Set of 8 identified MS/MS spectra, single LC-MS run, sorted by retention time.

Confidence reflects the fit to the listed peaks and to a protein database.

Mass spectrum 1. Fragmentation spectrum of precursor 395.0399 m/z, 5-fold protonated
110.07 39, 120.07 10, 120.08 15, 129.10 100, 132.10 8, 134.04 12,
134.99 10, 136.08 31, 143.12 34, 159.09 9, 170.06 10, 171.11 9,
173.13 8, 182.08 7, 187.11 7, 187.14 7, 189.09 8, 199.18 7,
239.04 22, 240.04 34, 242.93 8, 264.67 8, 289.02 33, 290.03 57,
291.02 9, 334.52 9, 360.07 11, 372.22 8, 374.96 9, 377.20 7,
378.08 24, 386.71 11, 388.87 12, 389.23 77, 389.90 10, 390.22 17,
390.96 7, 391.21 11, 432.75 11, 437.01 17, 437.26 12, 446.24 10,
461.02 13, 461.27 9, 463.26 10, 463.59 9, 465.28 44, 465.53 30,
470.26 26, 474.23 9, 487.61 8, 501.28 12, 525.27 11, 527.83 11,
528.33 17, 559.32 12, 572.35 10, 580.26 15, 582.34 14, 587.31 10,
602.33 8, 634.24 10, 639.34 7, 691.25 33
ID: ILTRTDKTLNKKLGQNK
How sure: probable, 90%
Error: -0.3 ppm; Organism: Homo sapiens; Precursor neutral mass: 1970.163 Da; Order taken from the database: T3-K7, L9-K12, Q15-K17
What each peak is: 446.24: y4, 559.32: y5, 572.35: y10^2, 582.34: y15^3, 465.28: b8^2, 528.33: b14^3, 129.10: y1-18, 199.18: a2

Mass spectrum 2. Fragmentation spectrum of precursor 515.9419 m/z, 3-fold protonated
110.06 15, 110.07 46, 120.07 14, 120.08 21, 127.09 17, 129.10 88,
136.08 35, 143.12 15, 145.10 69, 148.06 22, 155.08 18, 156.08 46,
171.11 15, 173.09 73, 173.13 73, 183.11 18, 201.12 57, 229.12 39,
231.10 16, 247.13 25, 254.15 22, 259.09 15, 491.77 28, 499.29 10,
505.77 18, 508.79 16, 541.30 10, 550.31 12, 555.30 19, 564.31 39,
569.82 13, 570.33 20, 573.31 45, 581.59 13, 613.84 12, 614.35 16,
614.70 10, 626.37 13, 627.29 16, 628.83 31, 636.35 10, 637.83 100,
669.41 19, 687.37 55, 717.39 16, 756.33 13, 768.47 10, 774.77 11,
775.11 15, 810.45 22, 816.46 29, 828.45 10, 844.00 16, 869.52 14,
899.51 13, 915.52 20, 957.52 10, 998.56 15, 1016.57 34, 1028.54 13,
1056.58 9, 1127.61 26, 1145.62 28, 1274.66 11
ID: ATVEETVVRDKAVE
How sure: confident, 99%
Error: -0.5 ppm; Precursor neutral mass: 1544.804 Da; Order taken from the database: A1-T2, R9-A12
What each peak is: 148.06: y1, 247.13: y2, 717.39: y6, 816.46: y7, 915.52: y8, 1016.57: y9, 508.79: y9^2, 1145.62: y10, 573.31: y10^2, 1274.66: y11, 637.83: y11^2, 687.37: y12^2, 173.09: b2, 229.12: y2-18, 998.56: y9-18, 1127.61: y10-18, 564.31: y10-18^2, 628.83: y11-18^2, 155.08: b2-18, 254.15: b3-18, 145.10: a2, 143.12: AV-28 internal, 171.11: AV internal, 173.13: TV-28 internal, 183.11: TV-18 internal, 201.12: TV internal, 231.10: ET internal, 259.09: EE internal

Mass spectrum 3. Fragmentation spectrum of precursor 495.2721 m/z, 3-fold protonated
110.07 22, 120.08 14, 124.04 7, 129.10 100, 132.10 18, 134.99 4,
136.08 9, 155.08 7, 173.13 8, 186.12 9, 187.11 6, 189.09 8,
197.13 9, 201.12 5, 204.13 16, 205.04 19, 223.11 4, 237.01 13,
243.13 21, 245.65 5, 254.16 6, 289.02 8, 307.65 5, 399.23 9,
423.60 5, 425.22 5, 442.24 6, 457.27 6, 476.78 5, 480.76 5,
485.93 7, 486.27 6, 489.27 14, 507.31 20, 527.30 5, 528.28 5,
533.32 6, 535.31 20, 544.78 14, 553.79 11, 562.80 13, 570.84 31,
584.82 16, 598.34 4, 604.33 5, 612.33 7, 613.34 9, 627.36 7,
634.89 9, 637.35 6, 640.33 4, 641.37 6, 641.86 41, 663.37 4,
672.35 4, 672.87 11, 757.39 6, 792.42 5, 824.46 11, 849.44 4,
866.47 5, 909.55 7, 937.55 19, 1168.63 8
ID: QRLHQEGKFVEL
How sure: confident, 99%
Error: +0.1 ppm; Organism: Homo sapiens; Precursor neutral mass: 1482.794 Da; Order taken from the database: Q1-H4
What each peak is: 132.10: y1, 535.31: b4, 663.37: b5, 792.42: b6, 849.44: b7, 425.22: b7^2, 489.27: b8^2, 562.80: b9^2, 612.33: b10^2, 243.13: y2-18, 480.76: b8-17^2, 553.79: b9-18^2, 110.07: imm. H, 120.08: imm. F

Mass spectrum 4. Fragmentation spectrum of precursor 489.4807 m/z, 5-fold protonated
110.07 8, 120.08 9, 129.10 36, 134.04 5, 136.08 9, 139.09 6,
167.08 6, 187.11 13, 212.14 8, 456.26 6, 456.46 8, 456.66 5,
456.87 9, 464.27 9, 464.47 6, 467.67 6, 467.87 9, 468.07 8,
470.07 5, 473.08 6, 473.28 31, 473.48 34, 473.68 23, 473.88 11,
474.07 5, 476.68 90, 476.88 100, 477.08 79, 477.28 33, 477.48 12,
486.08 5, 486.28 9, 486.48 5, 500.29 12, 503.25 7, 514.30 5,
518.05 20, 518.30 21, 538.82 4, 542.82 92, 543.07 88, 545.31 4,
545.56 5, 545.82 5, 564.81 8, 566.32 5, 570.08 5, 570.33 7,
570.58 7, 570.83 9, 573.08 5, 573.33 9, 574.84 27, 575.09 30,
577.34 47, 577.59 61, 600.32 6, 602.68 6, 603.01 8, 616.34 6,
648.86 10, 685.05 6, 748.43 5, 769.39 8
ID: M[Oxidation]KVFVTRRIPAEGRVALARAAD
How sure: probable, 90%
Error: +1.2 ppm; Organism: Homo sapiens; Precursor neutral mass: 2442.367 Da; Order taken from the database: M1-I9, P10-A11, G13-A16, A18-A21
What each peak is: 134.04: y1, 503.25: y5, 616.34: y6, 500.29: y10^2, 564.81: y11^2, 648.86: y13^2, 212.14: b2-64, 476.68: prec-64^5, 486.08: prec-17^5, 120.08: imm. F, 476.88: prec-64^5+i, 477.08: prec-64^5+2i, 477.28: prec-64^5+3i, 486.28: prec-17^5+i, 486.48: prec-17^5+2i

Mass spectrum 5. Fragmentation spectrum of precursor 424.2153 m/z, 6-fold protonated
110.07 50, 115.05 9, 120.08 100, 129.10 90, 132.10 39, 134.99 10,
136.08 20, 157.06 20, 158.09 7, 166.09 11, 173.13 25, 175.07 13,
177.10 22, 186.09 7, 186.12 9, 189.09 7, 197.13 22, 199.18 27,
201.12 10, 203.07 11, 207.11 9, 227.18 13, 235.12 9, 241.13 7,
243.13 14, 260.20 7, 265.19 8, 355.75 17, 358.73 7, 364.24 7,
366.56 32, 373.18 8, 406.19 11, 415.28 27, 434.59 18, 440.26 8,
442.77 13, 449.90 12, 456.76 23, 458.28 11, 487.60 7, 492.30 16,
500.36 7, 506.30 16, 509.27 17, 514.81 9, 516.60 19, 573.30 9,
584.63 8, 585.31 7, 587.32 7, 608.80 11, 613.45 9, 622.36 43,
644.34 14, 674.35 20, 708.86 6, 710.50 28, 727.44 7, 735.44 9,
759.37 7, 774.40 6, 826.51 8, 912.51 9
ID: SDTRLSEGFSIHTRDSPKCYKL
How sure: probable, 90%
Error: -0.3 ppm; Organism: Homo sapiens; Precursor neutral mass: 2539.248 Da; Order taken from the database: S1-D2, T3-L5, S6-E7, G8-F9, H12-Y20
What each peak is: 132.10: y1, 260.20: y2, 674.35: y11^2, 449.90: y11^3, 487.60: y12^3, 774.40: y13^2, 516.60: y13^3, 584.63: y15^3, 203.07: b2, 573.30: b5, 175.07: a2, 373.18: DTR internal, 110.07: imm. H, 120.08: imm. F, 136.08: imm. Y

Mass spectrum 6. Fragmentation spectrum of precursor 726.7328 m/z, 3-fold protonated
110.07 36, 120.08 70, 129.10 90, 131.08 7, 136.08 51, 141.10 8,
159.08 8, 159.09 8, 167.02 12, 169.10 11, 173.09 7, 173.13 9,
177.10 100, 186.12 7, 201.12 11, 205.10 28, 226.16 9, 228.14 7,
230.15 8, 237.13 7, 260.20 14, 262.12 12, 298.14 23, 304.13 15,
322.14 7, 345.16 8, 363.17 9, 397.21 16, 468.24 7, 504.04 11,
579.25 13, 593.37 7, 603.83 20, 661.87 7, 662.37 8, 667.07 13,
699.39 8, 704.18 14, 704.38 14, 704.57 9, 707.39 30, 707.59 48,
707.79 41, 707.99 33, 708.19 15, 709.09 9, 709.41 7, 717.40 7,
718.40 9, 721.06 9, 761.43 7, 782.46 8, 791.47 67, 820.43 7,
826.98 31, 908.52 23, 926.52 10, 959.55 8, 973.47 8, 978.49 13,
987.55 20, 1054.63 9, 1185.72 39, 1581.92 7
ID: GFGTYAPAEVPKSKALEATKL
How sure: probable, 90%
Error: +1.5 ppm; Organism: Homo sapiens; Precursor neutral mass: 2177.177 Da; Order taken from the database: G1-F2, P7-V10, P11-T19, K20-L21
What each peak is: 260.20: y2, 1185.72: y11, 593.37: y11^2, 1581.92: y15, 791.47: y15^2, 826.98: y16^2, 908.52: y17^2, 987.55: y19^2, 205.10: b2, 262.12: b3, 363.17: b4, 782.46: y15-18^2, 345.16: b4-18, 579.25: b6-18, 177.10: a2, 721.06: prec-17^3, 131.08: GT-28 internal, 141.10: AP-28 internal, 159.08: GT internal, 169.10: AP internal, 173.09: AT internal, 226.16: PK internal, 230.15: TK internal, 298.14: PAE internal, 304.13: GTY-18 internal, 322.14: GTY internal, 397.21: PAEV internal, 120.08: imm. F, 136.08: imm. Y

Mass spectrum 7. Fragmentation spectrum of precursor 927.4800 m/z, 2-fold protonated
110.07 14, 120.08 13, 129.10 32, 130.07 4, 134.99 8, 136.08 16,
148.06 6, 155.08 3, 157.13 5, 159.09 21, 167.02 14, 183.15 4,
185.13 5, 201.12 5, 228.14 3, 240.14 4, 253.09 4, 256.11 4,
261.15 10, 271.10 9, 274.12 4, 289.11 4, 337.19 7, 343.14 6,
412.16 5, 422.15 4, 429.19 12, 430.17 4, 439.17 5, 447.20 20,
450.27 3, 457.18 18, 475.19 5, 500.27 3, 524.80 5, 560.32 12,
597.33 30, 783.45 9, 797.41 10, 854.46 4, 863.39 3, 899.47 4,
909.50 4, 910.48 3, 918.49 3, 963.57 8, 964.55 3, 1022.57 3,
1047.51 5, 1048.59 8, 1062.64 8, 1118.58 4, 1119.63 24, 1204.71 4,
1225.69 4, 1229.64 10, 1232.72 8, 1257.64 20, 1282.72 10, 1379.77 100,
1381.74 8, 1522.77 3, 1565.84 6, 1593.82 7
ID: GGSSWPGYVRPLPPAAIE
How sure: confident, 99%
Error: -0.9 ppm; Organism: Homo sapiens; Precursor neutral mass: 1852.945 Da; Order taken from the database: G1-S4, P11-L12, P14-A15
What each peak is: 148.06: y1, 261.15: y2, 500.27: y5, 597.33: y6, 963.57: y9, 1062.64: y10, 1225.69: y11, 1282.72: y12, 1379.77: y13, 1565.84: y14, 289.11: b4, 475.19: b5, 1047.51: b10, 1257.64: b12, 1522.77: b15, 1593.82: b16, 797.41: b16^2, 271.10: b4-18, 457.18: b5-18, 447.20: a5, 1229.64: a12, 155.08: PG internal, 157.13: AI-28 internal, 185.13: AI internal, 274.12: SW internal, 337.19: PPAA internal, 450.27: PPAAI internal, 136.08: imm. Y, 159.09: imm. W

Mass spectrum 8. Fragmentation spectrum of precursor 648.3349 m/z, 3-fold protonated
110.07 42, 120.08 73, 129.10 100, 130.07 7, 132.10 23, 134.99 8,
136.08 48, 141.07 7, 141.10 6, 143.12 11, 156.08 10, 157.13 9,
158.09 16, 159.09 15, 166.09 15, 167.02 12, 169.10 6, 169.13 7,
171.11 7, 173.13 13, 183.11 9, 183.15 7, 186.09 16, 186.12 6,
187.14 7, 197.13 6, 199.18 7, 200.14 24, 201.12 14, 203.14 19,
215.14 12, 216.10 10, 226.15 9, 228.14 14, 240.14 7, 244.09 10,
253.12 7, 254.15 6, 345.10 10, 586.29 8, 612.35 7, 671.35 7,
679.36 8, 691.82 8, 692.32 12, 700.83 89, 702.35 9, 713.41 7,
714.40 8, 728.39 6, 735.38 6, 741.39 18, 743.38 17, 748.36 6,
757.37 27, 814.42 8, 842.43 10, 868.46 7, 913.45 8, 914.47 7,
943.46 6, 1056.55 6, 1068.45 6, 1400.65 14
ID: NEGKHLYTLDGGDIINAL
How sure: confident, 99%
Error: +1.7 ppm; Organism: Homo sapiens; Precursor neutral mass: 1941.983 Da; Order taken from the database: N1-E2, G3-L6, G11-D13, I15-N16
What each peak is: 132.10: y1, 203.14: y2, 244.09: b2, 679.36: b6, 842.43: b7, 943.46: b8, 1056.55: b9, 586.29: b10^2, 1400.65: b13, 700.83: b13^2, 757.37: b14^2, 691.82: b13-18^2, 692.32: b13-17^2, 748.36: b14-18^2, 216.10: a2, 814.42: a7, 345.10: DGGD internal, 110.07: imm. H, 136.08: imm. Y

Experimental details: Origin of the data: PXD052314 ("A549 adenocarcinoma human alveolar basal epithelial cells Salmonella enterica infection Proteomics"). The study covers Escherichia coli and Homo sapiens. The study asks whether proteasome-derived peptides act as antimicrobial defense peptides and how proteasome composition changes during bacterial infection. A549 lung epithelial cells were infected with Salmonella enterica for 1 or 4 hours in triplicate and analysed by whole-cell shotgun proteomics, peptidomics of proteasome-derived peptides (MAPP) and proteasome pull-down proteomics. Sample conditions: strain: A549; material: cells. These peptides were analyzed without prior protease digestion. Instrument: Orbitrap Exploris 480; fragmentation: HCD.